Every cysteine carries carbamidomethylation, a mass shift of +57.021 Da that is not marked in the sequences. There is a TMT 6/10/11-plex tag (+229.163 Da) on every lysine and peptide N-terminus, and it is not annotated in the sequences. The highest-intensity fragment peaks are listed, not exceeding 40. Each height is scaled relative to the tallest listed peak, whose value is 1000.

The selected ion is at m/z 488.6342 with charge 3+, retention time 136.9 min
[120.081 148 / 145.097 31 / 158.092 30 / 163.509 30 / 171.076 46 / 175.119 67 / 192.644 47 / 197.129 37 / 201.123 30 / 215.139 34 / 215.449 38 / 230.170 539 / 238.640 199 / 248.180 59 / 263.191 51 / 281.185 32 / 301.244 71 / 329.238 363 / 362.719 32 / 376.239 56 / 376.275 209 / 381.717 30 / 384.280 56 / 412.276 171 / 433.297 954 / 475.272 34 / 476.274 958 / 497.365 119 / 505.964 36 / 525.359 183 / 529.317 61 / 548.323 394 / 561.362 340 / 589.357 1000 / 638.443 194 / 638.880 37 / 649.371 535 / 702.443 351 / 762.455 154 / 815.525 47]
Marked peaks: 376.275 y1, 433.297 y2, 548.323 y3, 649.371 y4, 762.455 y5, 329.238 b1, 476.274 b2, 589.357 b3, 702.443 b4, 815.525 b5, 412.276 b2-CH4SO, 525.359 b3-CH4SO, 638.443 b4-CH4SO, 301.244 a1, 561.362 a3, 197.129 internal IT-H2O, 215.139 internal IT, 230.170 intact tag
Rank 1: VM(ox)ILITDGK, high
Formula: C60[13C]8H120N12[15N]2O18S | Precursor error: -1.9 ppm | Share of listed intensity explained: 84% | Species: Homo sapiens

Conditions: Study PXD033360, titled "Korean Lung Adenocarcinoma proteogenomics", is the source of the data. The sample was prepared from Homo sapiens. Conditions of this sample: material: lung tissue; clinical group: never-smoker lung adenocarcinoma without EGFR or ALK alteration; extract: tryptic peptides, high-pH reversed-phase fraction, global proteome; fraction: 12. Protein cleavage by trypsin. Fragmentation by HCD; spectra measured on Q Exactive.